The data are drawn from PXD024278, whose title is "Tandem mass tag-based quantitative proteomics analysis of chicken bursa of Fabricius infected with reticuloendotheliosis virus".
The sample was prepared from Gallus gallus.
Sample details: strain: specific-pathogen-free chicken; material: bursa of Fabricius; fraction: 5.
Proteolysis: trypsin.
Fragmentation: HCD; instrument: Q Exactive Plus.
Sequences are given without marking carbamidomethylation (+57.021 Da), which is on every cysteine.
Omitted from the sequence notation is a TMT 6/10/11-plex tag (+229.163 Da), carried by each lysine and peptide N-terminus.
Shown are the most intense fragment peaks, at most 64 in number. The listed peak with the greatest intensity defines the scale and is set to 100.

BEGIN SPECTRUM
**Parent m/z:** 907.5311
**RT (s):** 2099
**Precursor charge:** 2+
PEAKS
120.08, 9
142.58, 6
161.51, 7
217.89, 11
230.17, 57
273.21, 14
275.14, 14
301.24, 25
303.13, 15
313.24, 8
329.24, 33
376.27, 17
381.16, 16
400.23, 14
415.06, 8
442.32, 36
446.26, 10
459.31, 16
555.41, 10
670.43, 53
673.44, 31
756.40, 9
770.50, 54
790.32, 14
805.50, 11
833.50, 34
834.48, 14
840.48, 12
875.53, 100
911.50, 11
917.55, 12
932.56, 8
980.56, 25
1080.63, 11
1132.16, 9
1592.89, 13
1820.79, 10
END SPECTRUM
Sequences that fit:
* VLLDYFPTLM(+15.99)K	0.99
Molecular formula: C81[13C]8H142N14[15N]2O21S; Theoretical neutral mass: 1813.0465 Da; Mass error: +0.6 ppm; Share of listed intensity explained: 71%; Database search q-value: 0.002; From protein: Transporter associated with antigen presentation 1 (TAP1, Q5ZFP5); Residues: 290-300; Observed mass: 1813.048 Da; Order not fixed by the main ion series: P7-M10
Fragment ions: 376.27 y1, 834.48 y5, 329.24 b1, 442.32 b2, 555.41 b3, 670.43 b4, 833.50 b5, 980.56 b6, 459.31 y2-64, 673.44 y4-64, 770.50 y5-64, 1080.63 y7-64, 301.24 a1, 805.50 a5, 875.53 parent-64^2, 120.08 imm(F), 230.17 whole tag